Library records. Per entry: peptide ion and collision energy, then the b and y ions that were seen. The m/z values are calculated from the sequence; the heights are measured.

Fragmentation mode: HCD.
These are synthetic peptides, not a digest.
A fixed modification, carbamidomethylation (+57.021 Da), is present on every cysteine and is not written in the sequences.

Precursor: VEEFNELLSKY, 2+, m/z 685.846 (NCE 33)
229.118(1000) = b2+;397.208(450) = y3+;
310.176(310) = y2+;510.292(310) = y4+;
1142.573(310) = y9+;358.161(290) = b3+;
1013.530(240) = y8+;866.462(230) = y7+;
623.376(190) = y5+;1271.615(120) = y10+;
752.419(110) = y6+;182.081(90) = y1+;
748.315(50) = b6+;505.229(40) = b4+;
861.399(30) = b7+;619.272(20) = b5+

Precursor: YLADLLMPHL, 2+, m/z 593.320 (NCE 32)
366.214(1000) = y3+;269.161(430) = y2+;
909.486(360) = y8+;277.155(320) = b2+;
497.254(150) = y4+;610.338(100) = y5+;
723.422(100) = y6+;838.449(100) = y7+;
463.219(70) = b4+;1022.570(40) = y9+;
576.303(20) = b5+

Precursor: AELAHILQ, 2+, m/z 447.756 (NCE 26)
694.425(1000) = y6+;201.087(780) = b2+;
147.076(720) = y1+;748.435(510) = b7+;
635.351(470) = b6+;581.341(190) = y5+;
510.303(180) = y4+;260.160(160) = y2+;
522.267(140) = b5+

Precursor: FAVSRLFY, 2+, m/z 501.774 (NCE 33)
784.435(1000) = y6+;685.367(500) = y5+;
855.472(480) = y7+;219.113(320) = b2+;
674.398(100) = b6+;182.081(90) = y1+;
821.467(80) = b7+;561.314(70) = b5+;
598.335(40) = y4+;329.150(30) = y2+

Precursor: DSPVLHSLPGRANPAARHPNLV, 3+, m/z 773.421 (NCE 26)
903.995(1000) = y17++;735.408(929) = y14++;
835.466(786) = y16++;960.537(357) = y18++;
399.187(214) = b4+;791.950(214) = y15++;
512.271(143) = b5+;649.330(143) = b6+;
1010.072(71) = y19++

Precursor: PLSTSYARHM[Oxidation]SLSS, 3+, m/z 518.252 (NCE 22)
671.806(1000) = y12++;728.348(280) = y13++;
211.144(250) = b2+;680.838(240) = b12++;
193.082(200) = y2+;724.354(130) = b13++;
624.296(120) = b11++;106.050(80) = y1+;
580.779(70) = b10++;507.262(50) = b9++;
628.290(50) = y11++;298.176(20) = b3+;
417.200(20) = y7++;540.233(20) = y5+;
577.767(20) = y10++;306.166(10) = y3+;
438.732(10) = b8++

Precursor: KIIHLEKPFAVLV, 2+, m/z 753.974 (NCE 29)
638.892(1000) = b11++;695.434(720) = b12++;
589.358(380) = b10++;355.270(370) = b3+;
492.329(280) = b4+;231.170(260) = y2+;
734.456(240) = b6+;605.413(220) = b5+;
862.551(180) = b7+;118.086(150) = y1+;
242.186(120) = b2+;633.384(120) = y11++;
1152.678(120) = y10+;553.840(110) = b9++;
902.535(100) = y8+;645.397(90) = y6+;
1177.709(90) = b10+;480.305(70) = b8++;
576.842(70) = y10++;1276.778(70) = b11+;
773.492(50) = y7+;1015.619(50) = y9+;
1106.672(50) = b9+;959.604(40) = b8+

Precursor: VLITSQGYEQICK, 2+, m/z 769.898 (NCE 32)
213.160(1000) = b2+;1213.552(650) = y10+;
897.413(470) = y7+;1112.504(400) = y9+;
307.143(370) = y2+;1326.636(210) = y11+;
420.228(160) = y3+;677.329(150) = y5+;
548.286(140) = y4+;326.244(120) = b3+;
1025.472(120) = y8+;840.392(110) = y6+;
147.113(90) = y1+;427.292(90) = b4+;
513.240(20) = y8++;607.280(20) = y10++;
556.756(10) = y9++;699.404(10) = b7+;
1439.720(10) = y12+

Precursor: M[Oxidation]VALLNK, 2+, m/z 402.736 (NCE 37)
261.156(1000) = y2+;374.240(420) = y3+;
147.113(390) = y1+;318.148(300) = b3+;
247.111(260) = b2+;558.361(250) = y5+;
487.324(190) = y4+;431.232(30) = b4+;
657.429(20) = y6+

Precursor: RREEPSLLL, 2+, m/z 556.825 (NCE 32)
491.277(1000) = b8++;434.735(800) = b7++;
245.186(320) = y2+;378.193(320) = b6++;
313.210(270) = b2+;571.295(230) = b4+;
286.151(200) = b4++;542.355(170) = y5+;
868.464(160) = b7+;442.252(110) = b3+;
132.102(100) = y1+;334.677(50) = b5++;
671.397(40) = y6+;981.548(20) = b8+

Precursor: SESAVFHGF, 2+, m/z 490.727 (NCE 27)
764.373(1000) = y7+;217.082(850) = b2+;
360.167(360) = y3+;507.235(320) = y4+;
606.303(270) = y5+;677.341(210) = y6+;
304.114(120) = b3+;223.108(40) = y2+;
375.151(40) = b4+;166.086(30) = y1+;
303.655(20) = y5++;382.690(20) = y7++;
474.219(10) = b5+;893.415(10) = y8+

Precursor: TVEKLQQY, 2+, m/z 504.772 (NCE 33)
808.420(1000) = y6+;201.123(900) = b2+;
182.081(590) = y1+;310.140(220) = y2+;
679.377(220) = y5+;571.345(170) = b5+;
699.404(170) = b6+;438.198(110) = y3+;
330.166(80) = b3+;551.282(80) = y4+;
458.261(60) = b4+;827.462(60) = b7+;
907.488(60) = y7+;350.205(20) = b6++;
414.235(10) = b7++

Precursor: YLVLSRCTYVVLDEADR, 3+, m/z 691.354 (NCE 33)
898.454(1000) = y15++;718.337(620) = y6+;
605.253(550) = y5+;817.405(550) = y7+;
848.920(480) = y14++;277.155(450) = b2+;
490.226(350) = y4+;175.119(290) = y1+;
792.378(230) = y13++;916.473(220) = y8+;
1156.582(210) = b9+;1255.650(170) = b10+;
993.519(140) = b8+;361.183(120) = y3+;
954.996(120) = y16++;376.223(110) = b3+;
1079.537(70) = y9+;578.795(50) = b9++;
1354.719(50) = b11+;497.263(40) = b8++;
748.862(30) = y12++;290.146(10) = y2+;
628.329(10) = b10++;734.405(10) = b12++;
1180.584(10) = y10+

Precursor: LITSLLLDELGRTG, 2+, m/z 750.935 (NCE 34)
860.447(1000) = y8+;973.531(930) = y9+;
1274.695(830) = y12+;747.363(730) = y7+;
227.175(670) = b2+;632.336(530) = y6+;
1173.647(340) = y11+;390.210(330) = y4+;
415.255(300) = b4+;503.294(250) = y5+;
1086.615(240) = y10+;528.339(180) = b5+;
328.223(140) = b3+;333.188(90) = y3+;
641.423(60) = b6+;177.087(50) = y2+;
1324.783(30) = b12+;1387.779(30) = y13+